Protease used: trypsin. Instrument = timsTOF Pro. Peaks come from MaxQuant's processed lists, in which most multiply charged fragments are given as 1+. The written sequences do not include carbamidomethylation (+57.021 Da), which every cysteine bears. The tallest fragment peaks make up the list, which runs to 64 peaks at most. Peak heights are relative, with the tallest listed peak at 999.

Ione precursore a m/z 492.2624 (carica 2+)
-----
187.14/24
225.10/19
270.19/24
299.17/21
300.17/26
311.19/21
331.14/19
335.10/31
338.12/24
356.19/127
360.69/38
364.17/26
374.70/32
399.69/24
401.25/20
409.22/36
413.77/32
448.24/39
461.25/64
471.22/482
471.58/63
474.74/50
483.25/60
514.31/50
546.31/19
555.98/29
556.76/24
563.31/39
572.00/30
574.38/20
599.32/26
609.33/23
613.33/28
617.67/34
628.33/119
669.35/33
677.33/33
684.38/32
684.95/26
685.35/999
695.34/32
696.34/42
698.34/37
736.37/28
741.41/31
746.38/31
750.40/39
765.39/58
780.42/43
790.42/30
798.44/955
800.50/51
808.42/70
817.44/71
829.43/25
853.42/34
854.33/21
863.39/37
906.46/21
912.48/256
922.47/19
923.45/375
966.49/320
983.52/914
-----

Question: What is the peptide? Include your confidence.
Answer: ANIK[hydroxyisobutyryl]DLSH - 90%

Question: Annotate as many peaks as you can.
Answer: [(225.10, "y2-H2O"), (356.19, "y3"), (471.22, "y4"), (483.25, "parent-H2O 2+"), (628.33, "b5"), (685.35, "y5"), (741.41, "b6"), (780.42, "y6-H2O"), (798.44, "y6"), (912.48, "y7"), (983.52, "parent")]

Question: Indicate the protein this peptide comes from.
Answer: Syntaxin-binding protein 2 (Stxbp2, Q64324), residues 321 to 328.

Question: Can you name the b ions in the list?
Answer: b5 and b6.

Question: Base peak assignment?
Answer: Peak at m/z 685.35, assigned y5: the last 5 residues (KDLSH), charge 1+.

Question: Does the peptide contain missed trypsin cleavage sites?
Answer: Zero missed sites.